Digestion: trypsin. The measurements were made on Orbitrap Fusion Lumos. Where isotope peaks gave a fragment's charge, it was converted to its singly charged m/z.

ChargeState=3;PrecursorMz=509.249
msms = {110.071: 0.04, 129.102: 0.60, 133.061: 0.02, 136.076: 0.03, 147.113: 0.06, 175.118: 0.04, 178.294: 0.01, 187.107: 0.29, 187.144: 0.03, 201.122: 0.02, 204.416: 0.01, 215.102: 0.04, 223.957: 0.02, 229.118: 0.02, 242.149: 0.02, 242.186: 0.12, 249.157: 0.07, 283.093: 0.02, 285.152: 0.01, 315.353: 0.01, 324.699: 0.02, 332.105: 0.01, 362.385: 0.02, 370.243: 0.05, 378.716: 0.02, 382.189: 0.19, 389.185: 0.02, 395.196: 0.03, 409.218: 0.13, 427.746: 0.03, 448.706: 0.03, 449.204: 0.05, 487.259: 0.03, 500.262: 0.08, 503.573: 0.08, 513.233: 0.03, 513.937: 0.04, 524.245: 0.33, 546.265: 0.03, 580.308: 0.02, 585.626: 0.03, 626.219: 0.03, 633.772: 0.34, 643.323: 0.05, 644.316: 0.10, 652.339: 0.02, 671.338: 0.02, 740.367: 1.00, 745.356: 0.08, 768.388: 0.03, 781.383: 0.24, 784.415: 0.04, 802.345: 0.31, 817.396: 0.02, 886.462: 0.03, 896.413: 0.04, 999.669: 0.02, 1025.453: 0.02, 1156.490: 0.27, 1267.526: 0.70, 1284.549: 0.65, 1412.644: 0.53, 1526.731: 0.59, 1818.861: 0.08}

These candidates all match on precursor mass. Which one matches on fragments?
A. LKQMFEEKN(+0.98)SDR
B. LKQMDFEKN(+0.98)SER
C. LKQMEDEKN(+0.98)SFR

LKQMEDEKN(+0.98)SFR, choice C. Matched b and y ions: 8 for A, 9 for B and 15 for C.

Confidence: almost certain
Peak identities:
175.118	y1
242.186	b2
370.243	b3
382.189	y6-H2O 2+
409.218	y3
448.706	y7 2+
503.573	prec-NH3 3+
513.233	y8 2+
524.245	y4
633.772	y10-H2O 2+
652.339	y5
745.356	b6
781.383	y6
896.413	y7
1025.453	y8
1156.490	y9
1267.526	y10-NH3
1284.549	y10
1412.644	y11